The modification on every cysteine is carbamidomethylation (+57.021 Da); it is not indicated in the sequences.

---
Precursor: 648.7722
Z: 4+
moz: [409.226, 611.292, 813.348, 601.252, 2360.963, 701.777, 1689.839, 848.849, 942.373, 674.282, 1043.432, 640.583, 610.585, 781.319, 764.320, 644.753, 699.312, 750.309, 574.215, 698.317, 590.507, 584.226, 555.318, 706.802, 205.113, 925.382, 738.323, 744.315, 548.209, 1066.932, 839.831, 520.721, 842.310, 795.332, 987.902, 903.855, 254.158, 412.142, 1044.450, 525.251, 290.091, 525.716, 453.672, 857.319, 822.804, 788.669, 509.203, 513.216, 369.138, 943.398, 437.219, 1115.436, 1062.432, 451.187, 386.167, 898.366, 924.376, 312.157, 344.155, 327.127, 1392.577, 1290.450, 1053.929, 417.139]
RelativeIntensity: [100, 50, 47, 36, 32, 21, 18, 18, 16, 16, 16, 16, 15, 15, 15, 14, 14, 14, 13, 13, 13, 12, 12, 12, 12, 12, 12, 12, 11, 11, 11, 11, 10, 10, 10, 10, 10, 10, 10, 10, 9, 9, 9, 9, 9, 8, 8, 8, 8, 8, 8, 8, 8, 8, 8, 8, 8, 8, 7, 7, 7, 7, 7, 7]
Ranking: {"SQQQEYNQHGYWTEDSSDPHR": "99%"}
Mods: none | Monoisotopic mass: 2591.0698 Da | Precursor error: -3.9 ppm | Explained intensity: 44% | Bond coverage: 10 of 20 | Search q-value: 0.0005 | Protein: Testis-specific expressed protein 55 (Tex55, A6X8Z9) | Species: Mus musculus
Marked peaks:
- b3-NH3+, 327.13
- b3+, 344.16
- internal-QQE, 386.17
- y3+, 409.23
- y9-H2O++, 513.22
- b5-NH3+, 584.23
- b5+, 601.25
- y5+, 611.29
- y6+, 698.32
- y18+++, 750.31
- b6+, 764.32
- y7-H2O+, 795.33
- y7+, 813.35
- y14-H2O++, 848.85
- y8-H2O+, 924.38
- y8+, 942.37
- y16-NH3++, 987.90
- y9+, 1043.43
- y11+, 1392.58

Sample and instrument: The sample comes from Mus musculus. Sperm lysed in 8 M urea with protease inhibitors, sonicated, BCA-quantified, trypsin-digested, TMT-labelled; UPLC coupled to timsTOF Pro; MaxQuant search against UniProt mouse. Sample conditions: material: sperm from caudal epididymis; time: 8 weeks old; multiplexed genotypes: Tmem232 knockout and wild type. Cleavage enzyme: trypsin. Instrument for these spectra: timsTOF Pro. Fragment peaks have been charge-reduced to 1+ wherever their charge could be determined.